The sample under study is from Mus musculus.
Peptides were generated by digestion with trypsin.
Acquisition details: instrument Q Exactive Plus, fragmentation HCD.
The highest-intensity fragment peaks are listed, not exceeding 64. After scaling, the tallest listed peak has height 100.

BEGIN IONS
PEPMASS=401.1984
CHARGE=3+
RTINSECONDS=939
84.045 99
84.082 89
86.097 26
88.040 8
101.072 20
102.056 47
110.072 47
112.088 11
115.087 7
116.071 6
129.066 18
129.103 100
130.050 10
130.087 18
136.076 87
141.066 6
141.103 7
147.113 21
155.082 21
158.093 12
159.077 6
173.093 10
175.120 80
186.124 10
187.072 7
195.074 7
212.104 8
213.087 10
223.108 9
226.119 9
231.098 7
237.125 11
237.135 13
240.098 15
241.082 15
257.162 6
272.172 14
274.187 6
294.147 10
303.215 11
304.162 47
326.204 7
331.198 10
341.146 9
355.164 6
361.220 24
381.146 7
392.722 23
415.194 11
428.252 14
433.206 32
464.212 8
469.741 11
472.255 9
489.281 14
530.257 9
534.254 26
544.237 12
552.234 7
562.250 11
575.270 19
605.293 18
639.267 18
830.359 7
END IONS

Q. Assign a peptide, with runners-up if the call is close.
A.
1. GKAPGGEATEER [secure]

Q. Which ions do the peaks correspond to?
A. 84.045 [imm. E-H2O] | 84.082 [imm. K-NH3] | 102.056 [imm. E] | 112.088 [imm. R-NH3] | 158.093 [y1-NH3] | 175.120 [y1] | 186.124 [b2] | 212.104 [int. PGG] | 226.119 [b6-NH3++] | 257.162 [b3] | 294.147 [y5-H2O++] | 304.162 [y2] | 341.146 [int. PGGE] | 415.194 [y3-H2O] | 433.206 [y3] | 464.212 [y9-H2O++] | 534.254 [y4] | 605.293 [y5]

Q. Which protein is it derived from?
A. MKIAA0450 protein (mKIAA0450, Q6ZQB0), residues 101 to 112 (shared; other genes: 1).

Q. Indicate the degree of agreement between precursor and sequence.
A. Theoretical m/z = 401.1984, thus error = -0.1 ppm.

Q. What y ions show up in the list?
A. y1, y2, y3, y4 and y5.

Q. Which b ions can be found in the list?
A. b2 and b3.